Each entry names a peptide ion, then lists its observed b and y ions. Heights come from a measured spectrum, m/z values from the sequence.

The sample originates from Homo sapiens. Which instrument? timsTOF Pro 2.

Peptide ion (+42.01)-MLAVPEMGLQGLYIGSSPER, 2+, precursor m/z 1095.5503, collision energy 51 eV
1376.717 [257] y13
1319.695 [114] y12
1206.611 [209] y11
984.489 [200] b9
632.300 [266] y6
488.246 [390] y4
457.248 [999] b4
401.214 [105] y3
358.180 [523] b3
287.142 [771] b2

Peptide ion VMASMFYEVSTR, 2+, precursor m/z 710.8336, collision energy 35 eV
1321.592 [84] y11
1190.551 [519] y10
1119.514 [412] y9
1032.482 [488] y8
901.441 [991] y7
830.358 [336] b7
754.373 [343] y6
591.310 [359] y5
520.226 [320] b5
462.267 [488] y4
363.199 [999] y3
302.153 [84] b3
276.167 [496] y2
231.116 [435] b2

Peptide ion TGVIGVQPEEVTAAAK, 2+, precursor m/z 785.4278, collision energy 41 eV
1312.711 [171] y13
1199.627 [545] y12
1142.605 [158] y11
1043.537 [545] y10
915.478 [999] y9
818.425 [145] y8
689.383 [605] y7
655.377 [66] b7
560.340 [66] y6
527.319 [79] b6
461.272 [401] y5
428.250 [500] b5
371.229 [296] b4
360.224 [184] y4
289.187 [434] y3
258.145 [158] b3

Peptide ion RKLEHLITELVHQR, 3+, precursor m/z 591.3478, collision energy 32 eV
995.563 [103] y8
882.479 [721] y7
777.473 [422] b6
664.389 [484] b5
617.369 [237] b10²⁺
539.305 [566] y4
445.782 [649] b7²⁺
440.236 [278] y3
389.240 [463] b6²⁺
332.698 [999] b5²⁺

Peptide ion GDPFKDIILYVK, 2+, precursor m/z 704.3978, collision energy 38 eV
1261.683 [79] b11
1235.740 [329] y10
1162.614 [309] b10
1138.687 [335] y9
999.551 [776] b9
991.619 [999] y8
886.467 [408] b8
863.524 [880] y7
773.383 [434] b7
748.497 [322] y6
660.299 [434] b6
635.413 [467] y5
545.272 [85] b5
522.329 [664] y4
417.177 [453] b4
409.245 [743] y3
270.108 [631] b3
246.181 [500] y2

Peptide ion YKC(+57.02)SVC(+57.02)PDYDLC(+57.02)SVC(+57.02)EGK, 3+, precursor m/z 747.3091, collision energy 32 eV
1442.593 [186] y12
1401.581 [194] b11
1345.540 [163] y11
1288.497 [271] b10
1230.513 [256] y10
1067.450 [341] y9
1018.896 [194] b16²⁺
1010.407 [163] b8
952.423 [294] y8
851.349 [240] y14²⁺
839.339 [465] y7
801.815 [751] y13²⁺
798.327 [596] b6
721.800 [209] y12²⁺
701.294 [170] b11²⁺
679.308 [751] y6
673.274 [635] y11²⁺
644.752 [999] b10²⁺
638.297 [627] b5
615.760 [503] y10²⁺
592.276 [658] y5
587.239 [85] b9²⁺
539.228 [457] b4
505.707 [449] b8²⁺
493.208 [689] y4
476.715 [736] y8²⁺
452.196 [201] b3
420.173 [612] y7²⁺
340.158 [403] y6²⁺
333.177 [302] y3
292.166 [356] b2

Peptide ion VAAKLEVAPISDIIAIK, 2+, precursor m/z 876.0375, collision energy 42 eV
1491.878 [542] b15
1381.830 [887] y13
1307.757 [95] b13
1268.746 [344] y12
1194.673 [560] b12
1139.703 [465] y11
1040.635 [715] y10
992.614 [190] b10
969.598 [766] y9
879.530 [224] b9
872.545 [86] y8
782.477 [698] b8
759.461 [86] y7
711.440 [534] b7
612.372 [999] b6
557.402 [663] y5
483.329 [715] b5
444.318 [405] y4
370.245 [388] b4
331.234 [327] y3
242.150 [508] b3

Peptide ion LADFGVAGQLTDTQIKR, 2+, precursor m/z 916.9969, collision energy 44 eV
1386.770 [953] y13
1329.749 [407] y12
1230.680 [929] y11
1188.589 [279] b12
1159.643 [848] y10
1102.621 [546] y9
1073.563 [790] b11
974.563 [325] y8
972.515 [128] b10
861.479 [604] y7
859.431 [407] b9
760.431 [511] y6
731.372 [128] b8
674.351 [372] b7
645.404 [999] y5
603.314 [929] b6
544.357 [314] y4
504.245 [581] b5
447.224 [128] b4
416.298 [593] y3
303.214 [302] y2
300.155 [859] b3

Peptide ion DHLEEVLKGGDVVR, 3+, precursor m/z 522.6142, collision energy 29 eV
843.505 [99] y8
836.415 [108] b7
730.421 [113] y7
723.331 [368] b6
696.362 [288] b13²⁺
657.375 [118] y12²⁺
624.262 [302] b5
602.326 [999] y6
600.833 [382] y11²⁺
545.304 [221] y5
511.269 [189] b9²⁺
495.220 [400] b4
488.283 [311] y4
471.790 [297] y9²⁺
373.256 [335] y3
366.177 [127] b3
365.714 [212] y7²⁺
362.169 [231] b6²⁺
253.093 [599] b2

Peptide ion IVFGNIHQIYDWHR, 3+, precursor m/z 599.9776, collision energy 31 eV
1381.676 [657] y10
1267.633 [143] y9
1154.549 [328] y8
1017.490 [614] y7
909.494 [143] b8
889.432 [143] y6
793.387 [157] y12²⁺
776.347 [328] y5
613.284 [942] y4
577.778 [671] y8²⁺
531.293 [171] b5
498.257 [999] y3
312.178 [828] y2

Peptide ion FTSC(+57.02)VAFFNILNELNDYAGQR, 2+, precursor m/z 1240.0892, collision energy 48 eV
1666.818 [416] y14
1656.809 [102] b14
1543.725 [92] b13
1519.750 [472] y13
1414.682 [213] b12
1405.707 [222] y12
1300.639 [92] b11
1292.623 [278] y11
1187.555 [351] b10
1179.539 [675] y10
1074.471 [546] b9
1065.496 [240] y9
960.428 [92] b8
936.453 [435] y8
823.369 [453] y7
813.360 [574] b7
709.326 [435] y6
666.292 [481] b6
595.254 [999] b5
594.299 [731] y5
496.186 [92] b4
431.236 [620] y4
360.199 [240] y3
303.178 [583] y2

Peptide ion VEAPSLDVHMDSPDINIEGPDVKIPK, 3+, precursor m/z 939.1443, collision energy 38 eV
1534.848 [198] y14
1493.658 [90] b14
1294.157 [846] y24²⁺
1286.634 [99] b24²⁺
1258.639 [234] y23²⁺
1230.092 [729] b23²⁺
1210.112 [441] y22²⁺
1209.684 [369] y11
1166.044 [216] b22²⁺
1116.510 [522] b21²⁺
1110.054 [243] y20²⁺
1095.641 [423] y10
1079.519 [99] b10
1052.541 [234] y19²⁺
1010.470 [90] b19²⁺
1003.007 [90] y18²⁺
982.557 [648] y9
981.959 [207] b18²⁺
948.479 [108] b9
934.477 [441] y17²⁺
860.896 [918] b16²⁺
853.514 [216] y8
811.420 [540] b8
803.875 [441] b15²⁺
796.493 [369] y7
747.332 [414] b14²⁺
712.351 [216] b7
689.819 [288] b13²⁺
661.888 [675] y12²⁺
605.346 [315] y11²⁺
584.413 [117] y5
548.324 [999] y10²⁺
491.782 [189] y9²⁺
485.345 [486] y4
427.261 [495] y8²⁺
357.250 [306] y3
300.155 [252] b3
244.166 [531] y2
229.118 [279] b2

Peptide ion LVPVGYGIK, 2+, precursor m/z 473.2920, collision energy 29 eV
832.493 [25] y8
733.424 [729] y7
636.372 [718] y6
537.303 [999] y5
480.282 [247] y4
317.218 [261] y3
260.197 [25] y2
147.113 [208] y1

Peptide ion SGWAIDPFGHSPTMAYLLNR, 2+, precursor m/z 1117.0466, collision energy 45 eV
1603.805 [131] y14
1359.684 [369] y12
1165.603 [999] y10
1068.490 [892] b10
874.409 [404] b8
749.430 [488] y6
678.393 [155] y5
630.288 [452] b6
515.261 [701] b5
402.177 [321] b4
289.162 [630] y2